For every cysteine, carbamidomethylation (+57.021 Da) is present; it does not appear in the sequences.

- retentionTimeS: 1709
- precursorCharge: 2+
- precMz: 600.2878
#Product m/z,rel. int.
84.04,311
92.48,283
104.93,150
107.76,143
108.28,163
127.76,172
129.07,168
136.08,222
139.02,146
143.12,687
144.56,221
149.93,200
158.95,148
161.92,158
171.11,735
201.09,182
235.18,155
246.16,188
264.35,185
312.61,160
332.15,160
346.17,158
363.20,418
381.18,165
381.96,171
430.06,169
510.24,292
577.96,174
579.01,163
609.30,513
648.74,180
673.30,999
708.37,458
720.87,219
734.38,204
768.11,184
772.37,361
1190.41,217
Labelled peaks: y5 = 673.30; b2 = 171.11; a2 = 143.12; y5-CH4SO = 609.30; y6-CH4SO = 708.37; y3 = 363.20; y6 = 772.37; imm(E-H2O) = 84.04; y4 = 510.24; imm(Y) = 136.08; y3-NH3 = 346.17
Shortlist: {"VAEQVYM(+15.99)STR": "secure, 99%"}
Theoretical neutral mass: 1198.5652 Da
Intensity explained: 52%
Bonds covered: 5 of 9
From protein: Flavin-containing monooxygenase (LOC127350568, A0A8C4DID8)
Location: 207-216
Organism: Dicentrarchus labrax
Neutral mass: 1198.561 Da

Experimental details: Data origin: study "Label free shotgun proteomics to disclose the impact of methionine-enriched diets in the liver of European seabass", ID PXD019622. The origin of the sample is Dicentrarchus labrax. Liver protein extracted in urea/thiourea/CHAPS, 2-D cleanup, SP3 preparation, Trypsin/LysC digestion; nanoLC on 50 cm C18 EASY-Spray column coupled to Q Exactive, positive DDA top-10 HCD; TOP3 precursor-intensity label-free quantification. Experimental condition: material: liver; time: 85 days of feeding. The enzyme used for digestion was trypsin. MS instrument: Q Exactive.